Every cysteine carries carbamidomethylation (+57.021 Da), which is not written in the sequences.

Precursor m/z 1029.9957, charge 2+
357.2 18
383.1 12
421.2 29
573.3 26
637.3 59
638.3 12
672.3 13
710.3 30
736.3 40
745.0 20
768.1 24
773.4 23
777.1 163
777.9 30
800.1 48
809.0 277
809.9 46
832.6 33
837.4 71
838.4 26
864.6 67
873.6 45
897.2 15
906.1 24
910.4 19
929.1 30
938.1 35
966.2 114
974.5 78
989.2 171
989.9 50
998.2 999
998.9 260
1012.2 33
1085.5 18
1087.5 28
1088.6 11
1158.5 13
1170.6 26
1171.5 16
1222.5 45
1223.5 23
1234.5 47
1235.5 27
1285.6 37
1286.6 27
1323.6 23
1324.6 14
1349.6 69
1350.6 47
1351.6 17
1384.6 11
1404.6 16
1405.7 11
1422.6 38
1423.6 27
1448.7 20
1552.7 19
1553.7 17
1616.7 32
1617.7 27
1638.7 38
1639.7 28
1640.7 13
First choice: ALEEPAVDM[+15.9949]LHTVTDM[+15.9949]VR
Certainty: 99%
PTMs: oxidation on M9 and oxidation on M16
Molecular formula: C86H143N23O31S2
Calculated monoisotopic mass: 2057.9762 Da
Precursor mass error: +0.3 ppm
Explained intensity: 34%
Backbone bonds with an ion: 11 of 17
Protein match: Interferon-induced GTP-binding protein Mx1 (MX1, P20591)
Organism: Homo sapiens
Labelled peaks: [(421.2, "y3+"), (637.3, "y5+"), (736.3, "y6+"), (837.4, "y7+"), (974.5, "y8+"), (1087.5, "y9+"), (1234.5, "y10+"), (1349.6, "y11+"), (1616.7, "y14+"), (809.0, "y14++"), (873.6, "y15++"), (938.1, "y16++"), (710.3, "b7+"), (1085.5, "b10+"), (1222.5, "b11+"), (1323.6, "b12+"), (1422.6, "b13+"), (1638.7, "b15+"), (1404.6, "b13-H2O+"), (638.3, "y5+ M+1"), (838.4, "y7+ M+1"), (1088.6, "y9+ M+1"), (1223.5, "b11+ M+1"), (1235.5, "y10+ M+1"), (1324.6, "b12+ M+1"), (1350.6, "y11+ M+1"), (1405.7, "b13-H2O+ M+1"), (1423.6, "b13+ M+1"), (1617.7, "y14+ M+1"), (1639.7, "b15+ M+1")]

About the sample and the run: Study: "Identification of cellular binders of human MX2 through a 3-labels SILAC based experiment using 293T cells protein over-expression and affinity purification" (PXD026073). Organism: Homo sapiens. The study searches for cellular proteins that bind the interferon-induced antiviral protein MX2 in human 293T cells. Tagged MX2, MX1, the MX2 R11-13A mutant, GFP or GFP fused to the MX2 amino-terminal domain, or empty vector were over-expressed in cells labelled by 3-plex SILAC, affinity purified, pooled and compared by binding protein ratios. Recorded for this sample: strain: 293T; material: cell lysate; extract: streptavidin affinity purification. Digestion was done with trypsin. Instrument for these spectra: LTQ Orbitrap Velos. Fragments were measured at unit resolution, so match them within 0.5 m/z.